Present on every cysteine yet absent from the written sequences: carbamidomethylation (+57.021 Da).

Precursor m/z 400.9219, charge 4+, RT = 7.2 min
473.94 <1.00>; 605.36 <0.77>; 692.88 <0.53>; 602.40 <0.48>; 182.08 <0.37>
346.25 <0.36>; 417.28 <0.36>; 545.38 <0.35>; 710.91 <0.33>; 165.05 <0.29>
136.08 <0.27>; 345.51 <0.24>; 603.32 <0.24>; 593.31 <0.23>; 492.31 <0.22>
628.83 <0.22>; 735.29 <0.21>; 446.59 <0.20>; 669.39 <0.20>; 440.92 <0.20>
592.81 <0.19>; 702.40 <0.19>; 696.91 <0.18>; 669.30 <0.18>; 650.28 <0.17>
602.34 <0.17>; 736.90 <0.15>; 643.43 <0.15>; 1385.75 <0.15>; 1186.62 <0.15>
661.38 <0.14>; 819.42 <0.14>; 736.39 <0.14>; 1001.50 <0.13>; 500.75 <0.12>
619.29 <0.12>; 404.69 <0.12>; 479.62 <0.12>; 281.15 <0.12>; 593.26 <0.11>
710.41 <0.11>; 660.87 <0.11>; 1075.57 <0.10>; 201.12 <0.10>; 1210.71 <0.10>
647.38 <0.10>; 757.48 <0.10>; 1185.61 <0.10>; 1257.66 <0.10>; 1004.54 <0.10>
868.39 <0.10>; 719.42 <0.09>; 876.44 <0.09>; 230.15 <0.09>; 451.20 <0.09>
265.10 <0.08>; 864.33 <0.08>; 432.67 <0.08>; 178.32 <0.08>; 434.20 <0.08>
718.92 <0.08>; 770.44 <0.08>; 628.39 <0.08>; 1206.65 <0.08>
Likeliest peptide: SCSVM(+15.99)HEALHNHY
Estimated confidence: highly likely
Molecular formula: C66H97N21O22S2 | Calculated monoisotopic mass: 1599.6558 Da | Precursor mass error: +1.7 ppm | Bond coverage: 7 of 12 | Observed mass: 1599.658 Da
What each peak is: 182.08: y1, 136.08: imm Y, 735.29: c6, 669.30: z11++, 650.28: c11++, 593.26: c10++, 868.39: z7+H, 451.20: c4, 265.10: c2, 864.33: c7, 432.67: c7++, 434.20: z7++

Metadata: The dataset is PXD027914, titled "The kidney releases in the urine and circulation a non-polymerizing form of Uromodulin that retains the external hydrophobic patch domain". Sample species: Homo sapiens. Experimental condition: method: Orbitrap Fusion Lumos, chymotrypsin digest, EThcD. Peptides were generated by digestion with chymotrypsin. Fragmented by EThcD.